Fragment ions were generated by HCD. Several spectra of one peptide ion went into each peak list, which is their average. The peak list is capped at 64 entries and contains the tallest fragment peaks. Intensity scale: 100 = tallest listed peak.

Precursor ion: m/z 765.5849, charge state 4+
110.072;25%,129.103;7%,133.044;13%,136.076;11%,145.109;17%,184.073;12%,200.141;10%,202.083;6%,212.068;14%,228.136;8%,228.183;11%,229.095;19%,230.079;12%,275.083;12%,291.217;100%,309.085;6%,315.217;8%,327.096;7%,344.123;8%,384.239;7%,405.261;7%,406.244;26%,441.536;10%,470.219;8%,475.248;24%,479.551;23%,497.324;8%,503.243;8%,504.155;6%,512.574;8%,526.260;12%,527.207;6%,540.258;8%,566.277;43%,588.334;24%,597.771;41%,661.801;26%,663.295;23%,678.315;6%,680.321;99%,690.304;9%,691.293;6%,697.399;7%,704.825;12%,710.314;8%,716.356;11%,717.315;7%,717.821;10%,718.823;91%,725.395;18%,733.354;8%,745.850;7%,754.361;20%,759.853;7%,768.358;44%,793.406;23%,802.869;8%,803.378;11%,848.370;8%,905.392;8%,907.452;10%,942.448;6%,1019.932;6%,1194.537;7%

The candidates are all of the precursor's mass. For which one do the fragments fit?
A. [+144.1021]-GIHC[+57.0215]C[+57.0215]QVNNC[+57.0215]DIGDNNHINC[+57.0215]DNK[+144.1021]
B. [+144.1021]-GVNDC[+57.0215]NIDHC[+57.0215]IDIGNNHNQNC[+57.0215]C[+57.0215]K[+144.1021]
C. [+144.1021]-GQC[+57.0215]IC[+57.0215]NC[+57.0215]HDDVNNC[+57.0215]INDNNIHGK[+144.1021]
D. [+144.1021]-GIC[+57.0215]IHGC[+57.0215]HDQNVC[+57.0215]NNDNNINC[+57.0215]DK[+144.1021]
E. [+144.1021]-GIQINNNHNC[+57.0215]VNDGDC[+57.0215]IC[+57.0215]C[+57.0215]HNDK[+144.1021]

The answer is D, [+144.1021]-GIC[+57.0215]IHGC[+57.0215]HDQNVC[+57.0215]NNDNNINC[+57.0215]DK[+144.1021]. Matches (b and y ions) = 5 for A, 2 for B, 1 for C, 23 for D and 5 for E.

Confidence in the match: almost certain
Peak labels:
291.217: y1
406.244: y2
566.277: y3
680.321: y4
793.406: y5
907.452: y6
315.217: b2
475.248: b3
588.334: b4
725.395: b5
942.448: b7
540.258: b8++
1194.537: b9
597.771: b9++
661.801: b10++
441.536: b10+++
718.823: b11++
479.551: b11+++
768.358: b12++
512.574: b12+++
848.370: b13++
905.392: b14++
1019.932: b16++
663.295: y4-NH3
710.314: b11-NH3++
697.399: a5
200.141: internal-NI-CO
202.083: internal-ND-CO
228.136: internal-NI
229.095: internal-NN
230.079: internal-ND
275.083: internal-C[+57.0215]N
344.123: internal-NND
504.155: internal-C[+57.0215]NND
110.072: Imm-H
133.044: Imm-C(cam)
145.109: whole tag